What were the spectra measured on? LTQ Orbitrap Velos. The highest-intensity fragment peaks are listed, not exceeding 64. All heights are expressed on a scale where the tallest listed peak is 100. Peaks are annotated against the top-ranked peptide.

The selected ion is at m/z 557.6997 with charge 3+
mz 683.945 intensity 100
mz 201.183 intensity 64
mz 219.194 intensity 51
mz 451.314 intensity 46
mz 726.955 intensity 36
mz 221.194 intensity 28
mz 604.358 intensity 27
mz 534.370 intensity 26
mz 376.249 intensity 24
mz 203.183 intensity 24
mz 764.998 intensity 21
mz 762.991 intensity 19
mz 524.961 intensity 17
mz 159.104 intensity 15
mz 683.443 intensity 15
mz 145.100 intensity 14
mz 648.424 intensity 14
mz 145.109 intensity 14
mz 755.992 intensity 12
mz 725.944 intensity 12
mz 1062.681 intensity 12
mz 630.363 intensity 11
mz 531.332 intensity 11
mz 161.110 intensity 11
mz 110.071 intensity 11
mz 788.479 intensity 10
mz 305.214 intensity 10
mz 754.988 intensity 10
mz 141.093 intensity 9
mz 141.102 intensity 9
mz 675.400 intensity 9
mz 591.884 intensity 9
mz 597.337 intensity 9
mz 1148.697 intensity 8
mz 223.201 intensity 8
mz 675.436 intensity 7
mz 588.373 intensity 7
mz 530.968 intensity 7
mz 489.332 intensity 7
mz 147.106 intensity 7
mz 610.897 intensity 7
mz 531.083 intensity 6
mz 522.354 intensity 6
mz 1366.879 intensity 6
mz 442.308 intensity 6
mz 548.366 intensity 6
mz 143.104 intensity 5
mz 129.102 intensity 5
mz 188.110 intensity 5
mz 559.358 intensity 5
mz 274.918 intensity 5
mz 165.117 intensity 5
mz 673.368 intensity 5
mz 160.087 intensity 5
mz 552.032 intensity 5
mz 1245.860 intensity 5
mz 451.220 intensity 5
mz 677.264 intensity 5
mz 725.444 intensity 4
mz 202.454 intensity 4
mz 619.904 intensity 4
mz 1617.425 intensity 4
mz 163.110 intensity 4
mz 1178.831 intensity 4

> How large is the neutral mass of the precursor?
1670.077 Da [(m/z − 1.00728) × 3].

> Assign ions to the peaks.
451.314: y1+, 442.308: y2++, 534.370: y4++, 591.884: y5++, 648.424: y6++, 376.249: b1+, 489.332: b2+, 604.358: b3+, 675.400: b4+, 788.479: b5+, 610.897: b6++, 552.032: precursor-NH3+++, 305.214: whole tag

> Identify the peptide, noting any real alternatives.
[+304.2054]-ALDALK[+304.2054]K[+304.2054] (99%)

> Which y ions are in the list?
y1, y2, y4, y5 and y6.

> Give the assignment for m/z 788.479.
The ion observed at m/z 788.479 is b5+. It represents the first 5 residues (ALDAL), charge 1+.